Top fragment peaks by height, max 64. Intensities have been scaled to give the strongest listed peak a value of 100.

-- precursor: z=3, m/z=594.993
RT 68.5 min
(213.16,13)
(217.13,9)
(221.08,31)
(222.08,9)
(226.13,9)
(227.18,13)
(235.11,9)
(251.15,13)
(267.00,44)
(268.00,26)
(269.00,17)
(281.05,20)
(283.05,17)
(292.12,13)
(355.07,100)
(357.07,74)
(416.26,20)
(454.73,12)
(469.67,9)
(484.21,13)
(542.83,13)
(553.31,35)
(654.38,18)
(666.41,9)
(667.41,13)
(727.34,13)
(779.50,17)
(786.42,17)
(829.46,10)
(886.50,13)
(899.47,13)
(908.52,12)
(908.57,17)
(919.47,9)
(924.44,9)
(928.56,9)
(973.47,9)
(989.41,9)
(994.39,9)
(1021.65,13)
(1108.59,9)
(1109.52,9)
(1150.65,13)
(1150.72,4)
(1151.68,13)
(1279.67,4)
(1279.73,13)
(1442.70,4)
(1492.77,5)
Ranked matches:
  VLYQEELEILHLQR [90%]
Elemental formula: C81H131N21O24; Theoretical neutral mass: 1781.9676 Da; Cleavages seen: 6 of 13; Observed mass: 1781.957 Da; Residues whose order the peaks leave open: V1-L2, Y3-E5, E6-L7, L10-H11, L12-R14
Peaks accounted for: 416.26 = y(3) | 779.50 = y(6) | 213.16 = b(2) | 1150.65 = y(9) | 908.52 = y(7) | 666.41 = y(5)

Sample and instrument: The analysed material came from Oncorhynchus mykiss. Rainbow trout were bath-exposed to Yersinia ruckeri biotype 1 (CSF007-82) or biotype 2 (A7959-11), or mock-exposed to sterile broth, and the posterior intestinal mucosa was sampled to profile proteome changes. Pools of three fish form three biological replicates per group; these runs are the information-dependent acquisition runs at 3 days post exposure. Experimental condition: material: posterior intestinal mucosa; treatment: Yersinia ruckeri biotype 2 (A7959-11) bath exposure; time: 3 days post exposure; extract: FASP tryptic digest. Proteins were subjected to digestion with trypsin. Acquisition instrument: TripleTOF 5600.